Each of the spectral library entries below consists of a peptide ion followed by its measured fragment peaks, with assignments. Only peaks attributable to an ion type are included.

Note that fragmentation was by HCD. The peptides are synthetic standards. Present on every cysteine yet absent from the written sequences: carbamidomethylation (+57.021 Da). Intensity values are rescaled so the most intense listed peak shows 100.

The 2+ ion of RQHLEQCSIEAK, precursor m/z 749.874
mass=129.102, height=36 y1-H2O
mass=130.086, height=20 y1-NH3
mass=147.113, height=41 y1
mass=200.139, height=15 y2-H2O
mass=201.123, height=9 y2-NH3
mass=218.150, height=100 y2
mass=285.167, height=17 b2
mass=329.181, height=52 y3-H2O
mass=347.192, height=43 y3
mass=396.710, height=19 b6(2+)
mass=422.224, height=19 b3
mass=460.275, height=13 y4
mass=476.725, height=36 b7(2+)
mass=507.313, height=9 a4
mass=511.235, height=88 b8-H2O(2+)
mass=520.240, height=79 b8(2+)
mass=535.309, height=29 b4
mass=547.310, height=12 y5
mass=567.776, height=39 b9-H2O(2+)
mass=576.783, height=18 b9(2+)
mass=632.796, height=10 b10-NH3(2+)
mass=641.303, height=93 b10(2+)
mass=664.352, height=42 b5
mass=676.820, height=32 b11(2+)
mass=707.336, height=12 y6
mass=740.872, height=27 precursor-H2O(2+)
mass=741.365, height=63 precursor-NH3(2+)
mass=792.411, height=31 b6
mass=818.371, height=5 y7-NH3
mass=835.395, height=9 y7
mass=924.449, height=8 a7
mass=952.443, height=15 b7
mass=964.441, height=10 y8
mass=1011.478, height=10 a8
mass=1021.467, height=15 b8-H2O
mass=1039.471, height=28 b8
mass=1077.518, height=5 y9
mass=1124.560, height=47 a9
mass=1152.558, height=38 b9
mass=1214.579, height=8 y10
mass=1253.607, height=20 a10
mass=1264.572, height=6 b10-NH3
mass=1281.600, height=79 b10
mass=1324.638, height=11 y11-H2O
mass=1352.639, height=21 b11
Probability: 99%